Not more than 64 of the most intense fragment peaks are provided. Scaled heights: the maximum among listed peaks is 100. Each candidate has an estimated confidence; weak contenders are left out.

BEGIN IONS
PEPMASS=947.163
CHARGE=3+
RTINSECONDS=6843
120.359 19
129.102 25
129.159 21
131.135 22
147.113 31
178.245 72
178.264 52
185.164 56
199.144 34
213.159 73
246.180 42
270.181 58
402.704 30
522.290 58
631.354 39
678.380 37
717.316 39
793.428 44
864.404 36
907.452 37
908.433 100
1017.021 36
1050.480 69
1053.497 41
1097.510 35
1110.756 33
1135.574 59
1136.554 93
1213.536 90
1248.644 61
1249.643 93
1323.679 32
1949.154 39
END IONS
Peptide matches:
* VVAVFDLGGGTFDISILDIDNGVFEVK [strong, 90%]
Matched intensity: 36%; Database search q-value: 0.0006; Neutral mass: 2838.467 Da; Order not shown by the fragments: V4-D6, L7-I16, D18-I19, D20-N21, G22-V23, F24-E25
Fragment matches:
1249.643: y11 iso1
1248.644: y11
1135.574: y10
270.181: b3
522.290: y4
246.180: y2
631.354: b6
907.452: y8
678.380: y6
199.144: b2
147.113: y1
129.102: y1-H2O

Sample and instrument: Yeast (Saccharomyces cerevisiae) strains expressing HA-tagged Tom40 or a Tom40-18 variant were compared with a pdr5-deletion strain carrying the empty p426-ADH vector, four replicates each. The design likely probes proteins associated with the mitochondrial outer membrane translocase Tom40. Experimental condition: organism: Saccharomyces cerevisiae. Protease: trypsin. These are HCD spectra.